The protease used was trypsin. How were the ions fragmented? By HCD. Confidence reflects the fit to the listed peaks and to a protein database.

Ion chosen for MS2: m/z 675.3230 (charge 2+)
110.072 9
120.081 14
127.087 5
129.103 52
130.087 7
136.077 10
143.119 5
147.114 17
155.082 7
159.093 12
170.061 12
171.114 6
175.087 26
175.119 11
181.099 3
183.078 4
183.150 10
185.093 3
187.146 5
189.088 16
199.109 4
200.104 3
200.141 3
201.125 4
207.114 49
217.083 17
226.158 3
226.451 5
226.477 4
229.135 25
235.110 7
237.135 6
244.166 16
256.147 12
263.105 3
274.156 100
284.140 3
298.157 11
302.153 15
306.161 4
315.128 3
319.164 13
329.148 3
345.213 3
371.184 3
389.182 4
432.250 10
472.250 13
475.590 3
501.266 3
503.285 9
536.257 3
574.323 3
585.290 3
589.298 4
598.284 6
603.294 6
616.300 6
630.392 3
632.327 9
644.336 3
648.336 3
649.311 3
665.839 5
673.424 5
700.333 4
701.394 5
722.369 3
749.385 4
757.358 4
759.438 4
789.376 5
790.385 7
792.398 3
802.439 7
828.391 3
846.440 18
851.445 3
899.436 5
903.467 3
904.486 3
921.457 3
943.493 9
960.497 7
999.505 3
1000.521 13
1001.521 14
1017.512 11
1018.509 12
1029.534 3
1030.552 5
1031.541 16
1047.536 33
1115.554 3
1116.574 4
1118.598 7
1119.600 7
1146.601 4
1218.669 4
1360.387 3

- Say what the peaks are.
  y_1 147.114
y_2 244.166
y_4 501.266
y_5 648.336
y_6 749.385
y_7 846.440
y_8 943.493
y_8^2 472.250
y_9 1000.521
y_10 1115.554
b_2 235.110
y_1-H2O 129.103
y_1-NH3 130.087
y_2-H2O 226.158
a_2 207.114
immonium F 120.081
y_9 M+1 1001.521

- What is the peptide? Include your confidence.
  SFDGPPTFEQPK, 99%